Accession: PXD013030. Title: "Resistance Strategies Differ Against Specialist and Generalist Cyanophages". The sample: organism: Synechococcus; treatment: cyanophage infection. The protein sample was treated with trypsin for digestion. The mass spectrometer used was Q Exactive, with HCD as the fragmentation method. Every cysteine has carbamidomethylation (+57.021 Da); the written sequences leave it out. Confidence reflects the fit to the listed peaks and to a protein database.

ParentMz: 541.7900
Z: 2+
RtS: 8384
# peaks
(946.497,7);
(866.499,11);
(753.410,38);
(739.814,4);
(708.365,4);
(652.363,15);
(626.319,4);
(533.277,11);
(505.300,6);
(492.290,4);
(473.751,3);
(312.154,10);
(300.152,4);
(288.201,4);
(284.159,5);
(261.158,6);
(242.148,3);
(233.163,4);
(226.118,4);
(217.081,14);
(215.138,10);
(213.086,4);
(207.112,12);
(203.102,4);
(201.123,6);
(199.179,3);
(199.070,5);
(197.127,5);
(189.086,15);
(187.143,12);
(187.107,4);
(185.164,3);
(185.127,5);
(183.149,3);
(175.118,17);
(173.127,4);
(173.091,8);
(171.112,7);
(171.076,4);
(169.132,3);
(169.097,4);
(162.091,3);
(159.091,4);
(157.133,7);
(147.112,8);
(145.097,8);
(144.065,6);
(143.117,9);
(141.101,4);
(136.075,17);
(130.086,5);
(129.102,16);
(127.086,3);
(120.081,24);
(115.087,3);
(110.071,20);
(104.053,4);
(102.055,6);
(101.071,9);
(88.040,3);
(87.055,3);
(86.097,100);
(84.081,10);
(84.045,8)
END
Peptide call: DTITFSGTLK (confidence 99%)
PTMs: none | Chemical formula: C48H79N11O17 | Error: -0.1 ppm | Matched intensity: 55% | Neutral mass: 1081.565 Da | Order not shown by the fragments: D1-T2, S6-L9
Fragment ions: 84.08: immonium K-NH3, 86.10: immonium L/I, 88.04: a1, 120.08: immonium F, 129.10: y1-H2O, 130.09: y1-NH3, 147.11: y1, 187.14: internal-TI-CO, 189.09: a2, 197.13: internal-TI-H2O, 199.07: b2-H2O, 215.14: internal-TI, 217.08: b2, 312.15: b3-H2O, 505.30: y5, 533.28: prec-NH3 2+, 652.36: y6, 753.41: y7, 866.50: y8